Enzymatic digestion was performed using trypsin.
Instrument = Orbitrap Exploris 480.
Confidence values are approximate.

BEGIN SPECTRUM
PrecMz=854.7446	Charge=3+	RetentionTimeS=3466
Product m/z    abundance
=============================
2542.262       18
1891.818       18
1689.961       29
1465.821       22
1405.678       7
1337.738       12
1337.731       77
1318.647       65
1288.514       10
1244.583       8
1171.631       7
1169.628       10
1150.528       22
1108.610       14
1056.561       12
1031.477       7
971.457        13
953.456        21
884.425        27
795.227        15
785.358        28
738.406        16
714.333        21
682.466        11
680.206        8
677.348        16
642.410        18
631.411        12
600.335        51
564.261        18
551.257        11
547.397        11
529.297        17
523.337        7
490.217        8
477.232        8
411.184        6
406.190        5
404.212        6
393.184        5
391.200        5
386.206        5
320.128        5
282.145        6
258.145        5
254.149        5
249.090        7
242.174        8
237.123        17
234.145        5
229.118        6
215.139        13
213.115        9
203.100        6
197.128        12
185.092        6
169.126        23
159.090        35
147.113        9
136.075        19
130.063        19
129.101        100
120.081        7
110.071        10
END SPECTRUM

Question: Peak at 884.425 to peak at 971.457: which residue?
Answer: That is a gap of 87.032, so it matches serine (S) (residue mass 87.032).

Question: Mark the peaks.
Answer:
147.113  y_1 +K
406.190  y_4 +SGD
477.232  y_5 +A
564.261  y_6 +S
677.348  y_7 +L
1318.647  y_13
1405.678  y_14 +S
551.257  b_6
785.358  b_8 +YA
393.184  b_8^2
884.425  b_9 +V
971.457  b_10 +S
1244.583  b_12 +WS
129.101  y_1-H2O
953.456  b_10-H2O
258.145  int(AVS)
391.200  int(GGIY)
110.071  immonium H
136.075  immonium Y
159.090  immonium W

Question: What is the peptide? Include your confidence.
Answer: AHDGGIYAVSWSPDSTQLLSASGDK
Posterior probability: 99%

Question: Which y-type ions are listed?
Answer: y1, y4, y5, y6, y7, y13 and y14.

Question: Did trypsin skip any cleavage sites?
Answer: Zero missed sites.

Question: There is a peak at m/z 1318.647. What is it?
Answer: The ion at m/z 1318.647 is y_13, corresponding to the last 13 residues (PDSTQLLSASGDK), charge 1+.

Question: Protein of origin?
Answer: WD repeat-containing protein 1 (EOD39_11474, A0A662YS60, Acipenser ruthenus), residues 269 to 293 (not unique: other genes encoding it, 1).